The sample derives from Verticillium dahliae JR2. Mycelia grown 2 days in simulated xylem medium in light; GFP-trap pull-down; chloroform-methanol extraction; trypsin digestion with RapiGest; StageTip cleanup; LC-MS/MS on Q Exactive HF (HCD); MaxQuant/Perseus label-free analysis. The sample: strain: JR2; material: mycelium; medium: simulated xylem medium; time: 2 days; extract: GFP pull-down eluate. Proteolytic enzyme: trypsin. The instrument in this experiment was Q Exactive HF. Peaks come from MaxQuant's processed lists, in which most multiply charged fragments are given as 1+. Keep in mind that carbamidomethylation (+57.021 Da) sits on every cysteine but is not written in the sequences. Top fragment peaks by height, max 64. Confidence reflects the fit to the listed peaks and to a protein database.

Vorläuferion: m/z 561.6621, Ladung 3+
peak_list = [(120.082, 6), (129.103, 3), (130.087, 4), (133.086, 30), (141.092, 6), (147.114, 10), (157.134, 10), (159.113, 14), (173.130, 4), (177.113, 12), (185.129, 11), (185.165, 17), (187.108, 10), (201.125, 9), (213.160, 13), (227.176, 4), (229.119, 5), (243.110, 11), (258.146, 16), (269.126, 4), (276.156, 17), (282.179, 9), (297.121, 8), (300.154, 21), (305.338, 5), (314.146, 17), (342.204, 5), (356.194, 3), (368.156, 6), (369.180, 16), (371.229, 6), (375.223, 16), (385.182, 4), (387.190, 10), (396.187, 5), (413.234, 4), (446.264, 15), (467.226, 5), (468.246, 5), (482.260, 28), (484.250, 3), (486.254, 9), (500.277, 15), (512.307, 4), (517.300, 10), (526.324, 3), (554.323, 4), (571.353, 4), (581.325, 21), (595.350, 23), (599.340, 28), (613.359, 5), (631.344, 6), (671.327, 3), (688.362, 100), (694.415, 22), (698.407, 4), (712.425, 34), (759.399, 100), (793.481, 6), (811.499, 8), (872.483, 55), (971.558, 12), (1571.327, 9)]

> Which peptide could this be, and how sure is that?
VSLADLIVLAGNAAVEK (confidence 0.99)

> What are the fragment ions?
129.10: y1-H2O, 130.09: y1-NH3, 147.11: y1, 157.13: internal LA-CO, 159.11: a2, 173.13: internal SL-CO, 185.13: internal LA, 185.17: internal IV-CO, 187.11: b2, 201.13: internal SL, 213.16: internal IV, 227.18: internal LI, 229.12: internal DL, 243.11: internal AGN, 258.15: y2-H2O, 276.16: y2, 282.18: b3-H2O, 300.15: internal LAD, 314.15: internal AGNA, 342.20: internal DLI, 356.19: internal LAGN, 371.23: b4, 375.22: y3, 387.19: internal SLAD, 446.26: y4, 468.25: b5-H2O, 486.25: b5, 500.28: y5-NH3, 517.30: y5, 581.33: b6-H2O, 599.34: b6, 631.34: y6, 671.33: y7-NH3, 688.36: y7, 694.42: b7-H2O, 712.43: b7, 759.40: y8, 793.48: b8-H2O, 811.50: b8, 872.48: y9, 971.56: y10